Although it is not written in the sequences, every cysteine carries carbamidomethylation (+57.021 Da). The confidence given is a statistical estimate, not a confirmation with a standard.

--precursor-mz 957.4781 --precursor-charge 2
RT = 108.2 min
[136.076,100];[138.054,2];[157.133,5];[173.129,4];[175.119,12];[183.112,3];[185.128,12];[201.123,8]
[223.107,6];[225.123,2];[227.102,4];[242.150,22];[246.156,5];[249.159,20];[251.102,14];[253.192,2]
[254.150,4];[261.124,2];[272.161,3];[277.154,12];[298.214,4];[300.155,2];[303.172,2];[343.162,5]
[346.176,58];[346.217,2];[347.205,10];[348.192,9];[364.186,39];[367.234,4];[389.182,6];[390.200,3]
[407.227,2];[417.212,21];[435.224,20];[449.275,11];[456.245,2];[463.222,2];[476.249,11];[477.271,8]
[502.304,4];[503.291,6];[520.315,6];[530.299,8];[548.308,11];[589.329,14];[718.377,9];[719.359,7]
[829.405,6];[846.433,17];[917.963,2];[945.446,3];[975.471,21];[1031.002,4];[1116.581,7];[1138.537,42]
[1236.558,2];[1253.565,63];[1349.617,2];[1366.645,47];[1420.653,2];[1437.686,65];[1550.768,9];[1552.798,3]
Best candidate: LSYIALDYEQELETAR (prob. 99%)
Calculated monoisotopic mass: 1912.9418 Da
Explained intensity: 84%
Bonds covered: 14 of 15
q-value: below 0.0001
Stretches of unproven order: L1-S2
Peaks accounted for: 175.119 = y1, 246.156 = y2, 347.205 = y3, 476.249 = y4, 589.329 = y5, 718.377 = y6, 846.433 = y7, 975.471 = y8, 1138.537 = y9, 1253.565 = y10, 1366.645 = y11, 1437.686 = y12, 1550.768 = y13, 201.123 = b2, 364.186 = b3, 477.271 = b4, 548.308 = b5, 829.405 = y7-17, 1349.617 = y11-17, 1420.653 = y12-17, 183.112 = b2-18, 346.176 = b3-18, 530.299 = b5-18, 173.129 = a2, 449.275 = a4, 520.315 = a5, 157.133 = internal IA-28, 185.128 = internal IA, 223.107 = internal SY-28, 249.159 = internal YI-28, 251.102 = internal SY, 277.154 = internal YI, 298.214 = internal IAL, 300.155 = internal ALD, 348.192 = internal YIA, 435.224 = internal SYIA, 463.222 = internal ALDY, 136.076 = immonium Y

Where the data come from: Sample from Glycine max. Conditions of this sample: material: leaf; setting: growth chamber, vermiculite; time: 28 days after planting. Protein cleavage by trypsin. Mass spectrometer used: Q Exactive HF.